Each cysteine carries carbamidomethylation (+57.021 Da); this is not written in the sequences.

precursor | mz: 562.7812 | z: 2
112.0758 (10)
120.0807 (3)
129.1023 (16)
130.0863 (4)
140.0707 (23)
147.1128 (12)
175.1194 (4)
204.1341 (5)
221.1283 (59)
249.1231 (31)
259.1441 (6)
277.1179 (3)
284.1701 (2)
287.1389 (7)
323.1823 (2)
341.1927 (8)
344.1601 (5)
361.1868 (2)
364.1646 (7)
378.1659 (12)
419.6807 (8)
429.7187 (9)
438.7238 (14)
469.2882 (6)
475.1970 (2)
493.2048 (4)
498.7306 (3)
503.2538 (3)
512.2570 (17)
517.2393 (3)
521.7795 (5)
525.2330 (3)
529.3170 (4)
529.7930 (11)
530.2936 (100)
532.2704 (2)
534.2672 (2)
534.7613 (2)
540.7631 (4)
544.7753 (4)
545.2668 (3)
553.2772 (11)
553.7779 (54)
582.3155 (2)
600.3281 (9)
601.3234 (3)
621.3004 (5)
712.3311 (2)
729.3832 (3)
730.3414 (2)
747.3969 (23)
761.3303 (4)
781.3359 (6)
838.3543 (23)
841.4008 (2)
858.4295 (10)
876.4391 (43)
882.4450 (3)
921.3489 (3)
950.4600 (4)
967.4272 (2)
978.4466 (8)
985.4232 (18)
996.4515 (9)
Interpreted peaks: 147.1128: y1 +K; 284.1701: y2 +H; 341.1927: y3 +G; 469.2882: y4 +K; 600.3281: y5 +M; 747.3969: y6 +F; 876.4391: y7 +E; 438.7238: y7++; 512.2570: y8++ +F; 249.1231: b2 +TF; 378.1659: b3 +E; 525.2330: b4 +F; 978.4466: b8; 129.1023: y1-H2O; 130.0863: y1-NH3; 323.1823: y3-H2O; 858.4295: y7-H2O; 429.7187: y7-H2O++; 503.2538: y8-H2O++; 221.1283: a2; 950.4600: a8; 553.7779: precursor-H2O++; 277.1179: int FE; 120.0807: immonium F
Proposed peptides:
#1 TFEFMKGHK [99%]
PTMs: none
Formula: C52H77N13O13S
Monoisotopic mass: 1123.5485 Da
Share of listed intensity explained: 52%
Backbone bonds with an ion: 8 of 8
Residues the ladder does not order: none

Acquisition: Fragmentation technique: HCD. These are synthetic peptides, not a digest.